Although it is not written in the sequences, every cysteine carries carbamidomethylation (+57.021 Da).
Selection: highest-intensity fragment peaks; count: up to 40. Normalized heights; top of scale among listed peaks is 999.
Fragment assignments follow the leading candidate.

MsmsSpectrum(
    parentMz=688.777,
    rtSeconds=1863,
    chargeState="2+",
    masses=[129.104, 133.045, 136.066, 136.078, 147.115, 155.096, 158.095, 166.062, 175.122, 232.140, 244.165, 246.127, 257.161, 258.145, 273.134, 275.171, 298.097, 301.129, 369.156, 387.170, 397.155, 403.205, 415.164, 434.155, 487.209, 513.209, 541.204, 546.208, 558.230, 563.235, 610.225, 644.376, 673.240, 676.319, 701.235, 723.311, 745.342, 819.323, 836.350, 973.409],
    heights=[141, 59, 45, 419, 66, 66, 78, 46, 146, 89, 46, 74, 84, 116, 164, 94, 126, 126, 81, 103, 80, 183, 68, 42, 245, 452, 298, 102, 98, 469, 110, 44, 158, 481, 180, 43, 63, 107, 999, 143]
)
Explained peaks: {"232.140": "y2 +GR", "403.205": "y4 +GN", "563.235": "y5 +C", "676.319": "y6 +I", "836.350": "y7 +C", "973.409": "y8 +H", "487.209": "y8^2+", "541.204": "b4", "701.235": "b5 +C", "158.095": "y1-NH3", "546.208": "y5-NH3", "819.323": "y7-NH3", "513.209": "a4", "673.240": "a5", "273.134": "int. YH-CO", "298.097": "int. HC", "301.129": "int. YH", "434.155": "int. CIC", "136.078": "imm(Y)"}
Rank 1: (-17.03)-QEYHCICGNGR
How sure: confident, 99%
Modifications: cyclisation to pyroglutamate on the N-terminus | Elemental formula: C55H81N19O19S2 | Calculated monoisotopic mass: 1375.5398 Da | Neutral mass: 1375.539 Da | Order not fixed by the main ion series: Q1-Y3, G8-N9, G10-R11

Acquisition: Proteins were proteolysed with trypsin. Instrument for these spectra: Q Exactive.